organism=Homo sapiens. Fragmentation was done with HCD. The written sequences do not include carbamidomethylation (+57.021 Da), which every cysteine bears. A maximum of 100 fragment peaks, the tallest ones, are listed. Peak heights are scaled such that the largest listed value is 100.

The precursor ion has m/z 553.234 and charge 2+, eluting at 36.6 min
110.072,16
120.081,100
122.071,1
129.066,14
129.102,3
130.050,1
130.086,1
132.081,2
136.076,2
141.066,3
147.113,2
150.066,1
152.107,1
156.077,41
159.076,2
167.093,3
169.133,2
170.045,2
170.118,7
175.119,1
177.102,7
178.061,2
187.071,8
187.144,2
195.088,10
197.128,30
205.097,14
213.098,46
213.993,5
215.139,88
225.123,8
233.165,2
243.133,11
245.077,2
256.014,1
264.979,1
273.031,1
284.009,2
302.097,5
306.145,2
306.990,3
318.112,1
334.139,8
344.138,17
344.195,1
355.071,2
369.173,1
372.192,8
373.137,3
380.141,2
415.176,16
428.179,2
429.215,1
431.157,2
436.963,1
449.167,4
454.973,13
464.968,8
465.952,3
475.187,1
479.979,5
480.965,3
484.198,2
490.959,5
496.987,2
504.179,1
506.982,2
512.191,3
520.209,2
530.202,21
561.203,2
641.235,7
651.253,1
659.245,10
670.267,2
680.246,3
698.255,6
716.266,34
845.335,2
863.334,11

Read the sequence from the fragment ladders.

The neutral mass of the precursor (m/z 553.234, 2+) is 1104.453 Da.

y series, reading in from the C-terminus, initial value water plus a proton (19.018):
y1 156.077: +137.059 = H
y2 213.098: +57.021 = G
y3 344.138: +131.040 = M
y4 415.176: +71.038 = A
y5 530.202: +115.026 = D
y6 659.245: +129.043 = E
y7 716.266: +57.021 = G
y8 863.334: +147.068 = F
Delta (MH+ - last y): 242.13 = perhaps E + L/I, or K + N (order unknown)

The steps fix <242.13>FGEDAMGH, where a mass stands for residues that they leave open.

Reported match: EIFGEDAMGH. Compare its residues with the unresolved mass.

The gap of 242.13 is EI, calculated 242.127.
The whole peptide comes to 1104.455 Da, against 1104.453 measured.

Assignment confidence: 99%
Marked peaks:
120.081	imm(F)
215.139	a2
213.098	y2
156.077	y1
716.266	y7
530.202	y5
344.138	y3
415.176	y4
110.072	imm(H)
205.097	internal FG
863.334	y8
243.133	b2
195.088	y2-H2O
659.245	y6
372.192	b3-H2O
187.071	internal GE
334.139	internal FGE
225.123	b2-H2O
641.235	y6-H2O
177.102	internal FG-CO
698.255	y7-H2O
302.097	internal GED
449.167	internal FGED
373.137	internal GEDA
512.191	y5-H2O
159.076	internal GE-CO
245.077	internal ED
429.215	b4-H2O
318.112	internal DAM